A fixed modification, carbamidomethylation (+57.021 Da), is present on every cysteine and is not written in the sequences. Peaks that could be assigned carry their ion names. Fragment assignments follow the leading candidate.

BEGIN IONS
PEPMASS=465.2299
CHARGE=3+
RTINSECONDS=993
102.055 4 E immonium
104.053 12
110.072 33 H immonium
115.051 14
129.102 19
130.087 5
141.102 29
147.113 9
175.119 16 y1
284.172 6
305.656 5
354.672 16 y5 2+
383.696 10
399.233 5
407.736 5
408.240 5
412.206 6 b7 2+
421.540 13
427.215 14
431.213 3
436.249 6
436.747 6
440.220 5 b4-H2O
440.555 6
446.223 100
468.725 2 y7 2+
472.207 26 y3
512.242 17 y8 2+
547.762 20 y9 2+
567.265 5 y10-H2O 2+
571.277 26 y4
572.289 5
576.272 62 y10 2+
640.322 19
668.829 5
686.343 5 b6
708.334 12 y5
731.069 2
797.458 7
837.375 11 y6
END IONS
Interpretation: K(gg)GASVEHVCHR, 0.99
Mods: a diglycine remnant of ubiquitin on K1
Monoisotopic mass: 1392.6681 Da
Precursor error: -0.1 ppm
Matched intensity: 46%
Backbone bonds with an ion: 9 of 10
From protein: Developmentally-regulated GTP-binding protein 2 (Drg2, Q9QXB9)
Residues: 311-321
Observed mass: 1392.668 Da

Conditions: Source species: Mus musculus. Recorded for this sample: material: macrophages; treatment: interleukin-4; extract: K-ε-GG ubiquitin remnant peptide enrichment. Proteins were digested with trypsin. The instrument was Q Exactive, and the fragmentation method was HCD.